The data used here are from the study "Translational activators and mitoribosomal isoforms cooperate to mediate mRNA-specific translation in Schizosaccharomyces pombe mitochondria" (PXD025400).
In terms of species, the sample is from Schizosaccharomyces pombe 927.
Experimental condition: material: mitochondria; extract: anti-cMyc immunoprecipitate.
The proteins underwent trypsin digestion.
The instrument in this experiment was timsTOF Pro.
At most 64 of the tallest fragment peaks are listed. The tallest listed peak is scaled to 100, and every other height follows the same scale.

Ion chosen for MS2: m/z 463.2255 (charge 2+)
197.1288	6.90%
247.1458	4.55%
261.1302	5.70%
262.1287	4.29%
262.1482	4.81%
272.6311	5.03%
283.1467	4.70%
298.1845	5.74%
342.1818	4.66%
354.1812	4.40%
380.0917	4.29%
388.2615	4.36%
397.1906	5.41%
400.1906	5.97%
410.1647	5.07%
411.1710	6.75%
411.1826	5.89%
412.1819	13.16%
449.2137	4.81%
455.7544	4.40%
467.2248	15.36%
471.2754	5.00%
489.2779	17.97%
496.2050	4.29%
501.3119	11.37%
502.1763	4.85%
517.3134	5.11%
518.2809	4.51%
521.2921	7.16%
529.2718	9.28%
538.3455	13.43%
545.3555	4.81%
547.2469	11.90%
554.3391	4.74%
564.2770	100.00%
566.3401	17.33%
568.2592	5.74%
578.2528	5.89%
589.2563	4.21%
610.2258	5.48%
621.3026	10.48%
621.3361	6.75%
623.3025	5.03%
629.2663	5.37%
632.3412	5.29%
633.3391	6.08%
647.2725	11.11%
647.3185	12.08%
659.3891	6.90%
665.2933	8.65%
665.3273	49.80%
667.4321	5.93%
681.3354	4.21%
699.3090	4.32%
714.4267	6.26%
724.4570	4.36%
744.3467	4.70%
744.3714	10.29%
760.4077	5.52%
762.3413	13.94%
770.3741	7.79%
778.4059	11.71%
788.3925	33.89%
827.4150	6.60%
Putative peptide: M(+15.99)LTPYER, firm
Modifications: oxidation on M1
Chemical formula: C40H64N10O13S
Bonds covered: 4 of 6
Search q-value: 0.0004
Source protein: Uncharacterized J domain-containing protein C63.03 (SPCC63.03, Q9Y7T0)
Ion assignments: y3 (467.2248) | y4 (564.2770) | y5 (665.3273) | y6 (778.4059) | b2 (261.1302) | y3-H2O (449.2137) | y4-NH3 (547.2469) | y5-H2O (647.3185) | y6-H2O (760.4077) | b2-CH4SO (197.1288)